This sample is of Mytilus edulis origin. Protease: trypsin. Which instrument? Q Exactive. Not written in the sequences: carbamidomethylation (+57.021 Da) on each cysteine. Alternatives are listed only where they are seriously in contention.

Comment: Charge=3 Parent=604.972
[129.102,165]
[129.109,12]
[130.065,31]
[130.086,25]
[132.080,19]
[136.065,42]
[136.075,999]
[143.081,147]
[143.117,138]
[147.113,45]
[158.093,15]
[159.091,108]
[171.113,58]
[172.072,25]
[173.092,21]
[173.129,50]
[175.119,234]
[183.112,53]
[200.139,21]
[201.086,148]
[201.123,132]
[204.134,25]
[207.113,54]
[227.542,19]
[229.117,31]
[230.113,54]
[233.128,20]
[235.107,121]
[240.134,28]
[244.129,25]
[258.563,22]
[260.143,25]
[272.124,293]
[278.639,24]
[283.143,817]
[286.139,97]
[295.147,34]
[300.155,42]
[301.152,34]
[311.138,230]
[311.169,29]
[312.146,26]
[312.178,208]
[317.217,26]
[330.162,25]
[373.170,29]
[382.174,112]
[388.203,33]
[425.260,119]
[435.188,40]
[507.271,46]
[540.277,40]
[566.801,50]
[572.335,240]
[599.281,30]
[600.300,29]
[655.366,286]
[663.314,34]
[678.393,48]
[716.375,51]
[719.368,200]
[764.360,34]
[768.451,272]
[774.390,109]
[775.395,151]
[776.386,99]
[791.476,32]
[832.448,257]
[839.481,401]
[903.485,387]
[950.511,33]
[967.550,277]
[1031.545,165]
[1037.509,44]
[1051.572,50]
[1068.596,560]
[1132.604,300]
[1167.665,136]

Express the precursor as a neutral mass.
M = (m/z − 1.00728) × 3 = 1811.894 Da.

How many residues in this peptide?
Residue count: 15.

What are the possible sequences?
FYAAEVTQALM[+15.9949]FLHR
Estimated probability: 0.99

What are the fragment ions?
{"175.119": "y(1)", "312.178": "y(2)", "425.260": "y(3)", "572.335": "y(4)", "719.368": "y(5)", "832.448": "y(6)", "903.485": "y(7)", "1031.545": "y(8)", "1132.604": "y(9)", "566.801": "y(9)++", "716.375": "y(12)++", "311.138": "b(2)", "382.174": "b(3)", "158.093": "y(1)-NH3", "295.147": "y(2)-NH3", "655.366": "y(5)-CH4SO", "768.451": "y(6)-CH4SO", "967.550": "y(8)-CH4SO", "1068.596": "y(9)-CH4SO", "1167.665": "y(10)-CH4SO", "663.314": "b(6)-H2O", "764.360": "b(7)-H2O", "283.143": "a(2)", "143.081": "AA internal", "173.092": "AE-CO internal", "173.129": "VT-CO internal", "183.112": "VT-H2O internal", "201.086": "AE internal", "201.123": "VT internal", "207.113": "YA-CO internal", "229.117": "EV internal", "230.113": "TQ internal", "235.107": "YA internal", "272.124": "AAE internal", "300.155": "AEV internal", "301.152": "TQA internal", "435.188": "YAAE internal", "136.075": "imm(Y)"}